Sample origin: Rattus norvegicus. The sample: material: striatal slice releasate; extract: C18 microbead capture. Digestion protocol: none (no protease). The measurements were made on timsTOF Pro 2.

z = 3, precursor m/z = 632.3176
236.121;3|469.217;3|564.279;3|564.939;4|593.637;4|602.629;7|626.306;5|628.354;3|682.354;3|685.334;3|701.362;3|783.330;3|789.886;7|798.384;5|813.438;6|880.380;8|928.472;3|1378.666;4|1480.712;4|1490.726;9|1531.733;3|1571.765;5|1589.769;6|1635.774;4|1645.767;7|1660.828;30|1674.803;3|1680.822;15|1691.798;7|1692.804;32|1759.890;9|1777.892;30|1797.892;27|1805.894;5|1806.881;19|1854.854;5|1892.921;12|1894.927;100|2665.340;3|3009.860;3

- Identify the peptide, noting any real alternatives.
  PHAVGSSEDLKKEEAGGIA (99%)

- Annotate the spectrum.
  626.306 -> parent-H2O 3+, 789.886 -> b15 2+, 880.380 -> b9, 1378.666 -> b13, 1490.726 -> y15, 1571.765 -> y16-H2O, 1589.769 -> y16, 1635.774 -> b16, 1660.828 -> y17, 1674.803 -> b17-H2O, 1692.804 -> b17, 1777.892 -> a18, 1797.892 -> y18, 1805.894 -> b18, 1894.927 -> parent

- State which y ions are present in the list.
  y15, y16, y17 and y18.

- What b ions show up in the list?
  b9, b13, b15, b16, b17 and b18.

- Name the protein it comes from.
  D(1A) dopamine receptor (Drd1, P18901), residues 392 to 410.